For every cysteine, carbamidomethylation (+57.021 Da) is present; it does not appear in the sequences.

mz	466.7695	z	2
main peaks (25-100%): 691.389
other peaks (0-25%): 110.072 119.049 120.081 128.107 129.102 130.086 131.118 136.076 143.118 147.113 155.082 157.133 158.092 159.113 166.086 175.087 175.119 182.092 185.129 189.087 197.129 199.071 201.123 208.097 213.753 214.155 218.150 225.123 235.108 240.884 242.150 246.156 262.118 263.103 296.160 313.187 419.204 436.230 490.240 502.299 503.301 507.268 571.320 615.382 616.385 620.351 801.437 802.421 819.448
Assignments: 175.119 = y1 | 246.156 = y2 | 436.230 = y3 | 507.268 = y4 | 620.351 = y5 | 691.389 = y6 | 819.448 = y7 | 242.150 = b2 | 313.187 = b3 | 158.092 = y1-NH3 | 419.204 = y3-NH3 | 490.240 = y4-NH3 | 802.421 = y7-NH3 | 225.123 = b2-NH3 | 296.160 = b3-NH3 | 214.155 = a2 | 157.133 = int(AI-CO) | 185.129 = int(AI) | 262.118 = int(AW[Trp->Kynurenin])
Best match: IQAIAW[Trp->Kynurenin]AR (90%)
PTMs: oxidation to kynurenine on W6 | Molecular formula: C42H69N13O11 | Calculated mass: 931.5240 Da | Matched intensity: 64% | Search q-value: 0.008 | Organism: Homo sapiens | Order not shown by the fragments: none

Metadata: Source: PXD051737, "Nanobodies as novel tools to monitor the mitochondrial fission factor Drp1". The sample originates from Homo sapiens. Conditions of this sample: strain: HEK293; material: cell lysate pull-down (bound fraction); extract: nanotrap immunoprecipitation. The digest was prepared with trypsin. These spectra were measured on Q Exactive HF. Fragments with a clear isotope pattern were recalculated as singly charged ions.